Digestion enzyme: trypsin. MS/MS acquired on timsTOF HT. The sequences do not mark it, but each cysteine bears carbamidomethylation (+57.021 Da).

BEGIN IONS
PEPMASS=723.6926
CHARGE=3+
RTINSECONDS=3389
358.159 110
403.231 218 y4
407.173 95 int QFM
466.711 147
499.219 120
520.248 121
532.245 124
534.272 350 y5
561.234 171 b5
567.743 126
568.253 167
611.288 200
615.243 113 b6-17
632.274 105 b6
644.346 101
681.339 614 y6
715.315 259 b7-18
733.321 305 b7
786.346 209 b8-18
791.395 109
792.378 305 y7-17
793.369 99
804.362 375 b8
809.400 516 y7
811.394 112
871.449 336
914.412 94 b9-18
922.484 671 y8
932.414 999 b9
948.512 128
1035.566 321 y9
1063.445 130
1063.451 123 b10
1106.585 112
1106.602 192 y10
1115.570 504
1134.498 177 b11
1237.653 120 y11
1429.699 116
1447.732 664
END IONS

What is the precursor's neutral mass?
(m/z − 1.00728) × 3 = 2168.056 Da.

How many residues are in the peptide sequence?
It has 20 residues.

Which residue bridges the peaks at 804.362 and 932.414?
Subtraction gives 128.052, which matches the residue mass of glutamine (Q) (128.059).

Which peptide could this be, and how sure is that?
VAM[Oxidation]QDATAQMALLQFMQAGK
How sure: almost certain

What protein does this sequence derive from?
Aconitate hydratase A (D1632_00970, A0A3M7LEP3), residues 64 to 83 (not unique: other genes encoding it, 1).